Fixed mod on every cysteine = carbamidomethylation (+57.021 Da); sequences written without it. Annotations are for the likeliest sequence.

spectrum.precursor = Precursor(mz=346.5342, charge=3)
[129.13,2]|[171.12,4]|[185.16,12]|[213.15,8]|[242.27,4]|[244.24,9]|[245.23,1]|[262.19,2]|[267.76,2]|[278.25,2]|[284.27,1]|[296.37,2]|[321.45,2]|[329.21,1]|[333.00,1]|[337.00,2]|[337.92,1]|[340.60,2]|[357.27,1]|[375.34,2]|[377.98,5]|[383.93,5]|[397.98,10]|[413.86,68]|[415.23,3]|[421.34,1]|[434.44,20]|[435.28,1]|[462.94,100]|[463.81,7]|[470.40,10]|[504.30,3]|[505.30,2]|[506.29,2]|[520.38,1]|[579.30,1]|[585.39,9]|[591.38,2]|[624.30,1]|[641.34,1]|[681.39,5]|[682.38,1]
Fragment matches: y(2)+ +PK 244.24 | y(4)+ +ME 504.30 | y(6)++ +IH 377.98 | y(7)++ +L 434.44 | y(8)++ +G 462.94 | b(2)+ +LG 171.12 | b(7)++ 397.98 | y(1)-H2O+ 129.13
Top candidate: LGLIHMEPK - high, 85%; AVLHKNMPK - very low, 5%
Another sequence also explains some of the peaks.
Modified residues: none
Chemical formula: C47H80N12O12S
Calculated monoisotopic mass: 1036.5739 Da
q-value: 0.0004

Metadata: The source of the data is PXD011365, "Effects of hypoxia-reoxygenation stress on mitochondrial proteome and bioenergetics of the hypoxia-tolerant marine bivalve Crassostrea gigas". The biological source of the sample is Magallana gigas. Sample conditions: material: gill mitochondria; extract: phosphoprotein-enriched mitochondrial proteins. Digestion: trypsin. Fragment masses are of low resolution, good to about 0.5 m/z.